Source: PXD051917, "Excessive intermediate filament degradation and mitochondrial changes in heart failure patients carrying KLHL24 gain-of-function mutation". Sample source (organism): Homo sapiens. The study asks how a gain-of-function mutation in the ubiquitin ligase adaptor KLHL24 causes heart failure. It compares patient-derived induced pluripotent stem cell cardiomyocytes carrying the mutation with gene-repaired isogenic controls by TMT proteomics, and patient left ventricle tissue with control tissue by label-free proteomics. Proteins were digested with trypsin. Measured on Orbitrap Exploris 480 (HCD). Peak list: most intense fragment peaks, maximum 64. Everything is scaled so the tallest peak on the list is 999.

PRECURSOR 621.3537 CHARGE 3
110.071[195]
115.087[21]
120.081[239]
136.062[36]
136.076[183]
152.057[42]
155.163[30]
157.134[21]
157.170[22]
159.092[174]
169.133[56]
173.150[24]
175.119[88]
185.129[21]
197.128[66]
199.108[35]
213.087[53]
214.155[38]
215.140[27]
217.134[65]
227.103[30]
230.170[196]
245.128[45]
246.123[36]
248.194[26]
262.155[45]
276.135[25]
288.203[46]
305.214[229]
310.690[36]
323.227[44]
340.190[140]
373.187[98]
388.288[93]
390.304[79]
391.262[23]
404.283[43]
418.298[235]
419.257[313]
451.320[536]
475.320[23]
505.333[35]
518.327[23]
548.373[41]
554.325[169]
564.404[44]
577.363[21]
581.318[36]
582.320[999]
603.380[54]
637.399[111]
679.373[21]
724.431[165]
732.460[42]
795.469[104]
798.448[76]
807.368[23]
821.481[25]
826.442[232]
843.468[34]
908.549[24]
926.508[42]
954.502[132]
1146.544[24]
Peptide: [TMTpro]-NYPFQIASWK[TMTpro] (0.99)
Modified residues: a TMTpro tag on the N-terminus and a TMTpro tag on K10
Formula: C77[13C]14H134N16[15N]4O21
Precursor error: +0.5 ppm
Intensity explained: 65%
Backbone bonds with an ion: 9 of 9
Source protein: 4-trimethylaminobutyraldehyde dehydrogenase (ALDH9A1, P49189)
Position in protein: 157-166
Taxon: Homo sapiens
Observed mass: 1861.039 Da
Cleavage: one end was not made by the enzyme
Fragment assignments:
Imm-F 120.081
Imm-Y 136.076
int. IA-CO 157.134
Imm-W 159.092
int. IA 185.129
int. PF-CO 217.134
int. PF 245.128
int. FQ 276.135
intact tag 305.214
y2-NH3²⁺ 310.690
int. PFQ 373.187
a1 391.262
b1 419.257
y1 451.320
a2 554.325
b2 582.320
y2 637.399
b3 679.373
y3 724.431
y4 795.469
a4 798.448
b4 826.442
y5 908.549
a5 926.508
b5 954.502